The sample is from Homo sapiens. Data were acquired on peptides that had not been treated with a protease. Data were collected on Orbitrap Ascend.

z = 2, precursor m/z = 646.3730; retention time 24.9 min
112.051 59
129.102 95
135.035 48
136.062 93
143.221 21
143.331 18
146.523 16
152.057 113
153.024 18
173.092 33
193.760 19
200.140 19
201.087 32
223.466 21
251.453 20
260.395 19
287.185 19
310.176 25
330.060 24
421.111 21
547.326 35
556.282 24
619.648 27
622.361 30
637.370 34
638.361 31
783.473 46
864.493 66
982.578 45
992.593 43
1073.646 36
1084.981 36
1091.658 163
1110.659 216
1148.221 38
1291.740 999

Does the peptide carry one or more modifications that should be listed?
No.

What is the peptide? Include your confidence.
AEVKNKLAQKY (99%)

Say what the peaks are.
310.176 [y2], 622.361 [y5], 864.493 [y7], 992.593 [y8], 1091.658 [y9], 201.087 [b2], 783.473 [b7], 982.578 [b9], 1110.659 [b10], 547.326 [b10-NH3^2+], 173.092 [a2], 637.370 [parent-H2O^2+], 1291.740 [parent]

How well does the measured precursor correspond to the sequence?
By calculation the m/z is 646.3721, which means an error of +1.4 ppm.

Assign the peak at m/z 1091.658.
m/z 1091.658 corresponds to y9, i.e. the last 9 residues (VKNKLAQKY), charge 1+.

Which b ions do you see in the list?
b2, b7, b9 and b10.

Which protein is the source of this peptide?
Calponin-1 (CNN1, P51911), residues 16 to 26.